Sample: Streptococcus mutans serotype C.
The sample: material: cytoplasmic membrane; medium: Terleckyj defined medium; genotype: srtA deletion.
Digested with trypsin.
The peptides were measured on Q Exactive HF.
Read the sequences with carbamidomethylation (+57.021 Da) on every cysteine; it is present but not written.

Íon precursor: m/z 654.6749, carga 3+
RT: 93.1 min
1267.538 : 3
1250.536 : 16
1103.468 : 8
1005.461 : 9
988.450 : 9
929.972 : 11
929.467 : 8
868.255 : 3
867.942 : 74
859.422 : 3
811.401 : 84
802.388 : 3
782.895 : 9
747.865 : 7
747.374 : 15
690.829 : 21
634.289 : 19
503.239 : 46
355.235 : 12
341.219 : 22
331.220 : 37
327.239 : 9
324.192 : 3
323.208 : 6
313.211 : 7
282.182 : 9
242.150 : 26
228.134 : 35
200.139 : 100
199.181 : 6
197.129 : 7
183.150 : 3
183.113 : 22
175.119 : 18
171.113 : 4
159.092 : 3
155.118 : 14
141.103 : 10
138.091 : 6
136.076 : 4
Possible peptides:
- NLLGALLFDSGNTAEDRR (very strong, 99%)
Modified residues: none
Elemental formula: C83H136N26O29
Precursor mass error: +3.2 ppm
Explained intensity: 81%
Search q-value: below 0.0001
Source protein: CRISPR-associated endonuclease Cas9 (cas9, Q8DTE3)
Organism: Streptococcus mutans
Neutral mass: 1961.003 Da
Order taken from the database: N1-L2, A5-L6, F8-D9, S10-N12, T13-D16
Fragment matches:
1267.538 : 3 <?>
1250.536 : 16 <y11-NH3>
1103.468 : 8 <y10-NH3>
1005.461 : 9 <?>
988.450 : 9 <y9-NH3>
929.972 : 11 <?>
929.467 : 8 <?>
868.255 : 3 <?>
867.942 : 74 <y16^2+>
859.422 : 3 <y16-NH3^2+>
811.401 : 84 <y15^2+>
802.388 : 3 <y15-H2O^2+>
782.895 : 9 <y14^2+>
747.865 : 7 <?>
747.374 : 15 <y6>
690.829 : 21 <y12^2+>
634.289 : 19 <y11^2+>
503.239 : 46 <y9^2+>
355.235 : 12 <int(LLGA)>
341.219 : 22 <b3>
331.220 : 37 <y2>
327.239 : 9 <?>
324.192 : 3 <b3-NH3>
323.208 : 6 <b3-H2O>
313.211 : 7 <y2-H2O>
282.182 : 9 <?>
242.150 : 26 <int(LGA)>
228.134 : 35 <b2>
200.139 : 100 <a2>
199.181 : 6 <?>
197.129 : 7 <?>
183.150 : 3 <?>
183.113 : 22 <?>
175.119 : 18 <y1>
171.113 : 4 <int(LG)>
159.092 : 3 <?>
155.118 : 14 <?>
141.103 : 10 <?>
138.091 : 6 <?>
136.076 : 4 <?>